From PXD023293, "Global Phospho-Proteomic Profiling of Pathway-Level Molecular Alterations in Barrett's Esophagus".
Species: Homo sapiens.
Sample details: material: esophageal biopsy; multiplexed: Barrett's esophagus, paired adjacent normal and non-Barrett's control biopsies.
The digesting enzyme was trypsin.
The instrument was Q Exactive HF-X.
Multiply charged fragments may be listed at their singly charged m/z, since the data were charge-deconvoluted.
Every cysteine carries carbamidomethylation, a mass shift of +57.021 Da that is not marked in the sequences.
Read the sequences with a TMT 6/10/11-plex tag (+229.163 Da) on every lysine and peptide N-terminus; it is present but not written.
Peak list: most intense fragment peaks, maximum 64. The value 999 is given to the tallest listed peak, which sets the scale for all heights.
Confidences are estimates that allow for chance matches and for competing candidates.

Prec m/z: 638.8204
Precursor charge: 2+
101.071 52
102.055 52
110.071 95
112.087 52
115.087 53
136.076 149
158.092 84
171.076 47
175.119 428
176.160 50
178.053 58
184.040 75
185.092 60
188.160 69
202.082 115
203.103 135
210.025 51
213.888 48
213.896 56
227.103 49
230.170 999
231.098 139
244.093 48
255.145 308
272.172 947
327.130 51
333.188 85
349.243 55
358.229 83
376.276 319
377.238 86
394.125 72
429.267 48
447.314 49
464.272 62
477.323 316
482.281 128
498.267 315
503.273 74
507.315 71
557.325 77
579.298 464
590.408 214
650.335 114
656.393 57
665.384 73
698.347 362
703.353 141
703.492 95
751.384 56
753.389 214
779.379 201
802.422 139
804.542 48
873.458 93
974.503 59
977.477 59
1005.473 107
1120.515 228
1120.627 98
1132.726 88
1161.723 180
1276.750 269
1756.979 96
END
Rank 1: FSN[+0.9840]AEPEPR
How sure: 0.99
Chemical formula: C53[13C]4H86N13[15N]O19 | Calculated monoisotopic mass: 1275.6298 Da | Matched intensity: 50% | Cleavages seen: 7 of 8 | From protein: Septin-8 (SEPTIN8, Q92599) | Protein positions: 9-17 | Measured neutral mass: 1275.626 Da | Residues whose order the peaks leave open: P6-E7
Marked peaks:
y1 +R	175.119
y2 +P	272.172
y4 +PE	498.267
y6 +AE	698.347
b1 +F	377.238
b2 +S	464.272
b3 +N[+0.9840]	579.298
b4 +A	650.335
b5 +E	779.379
b7 +PE	1005.473
y1-NH3	158.092
y2-NH3	255.145
a1	349.243
a5	751.384
a7	977.477
immonium E	102.055
immonium R-NH3	112.087
cleaved tag	230.170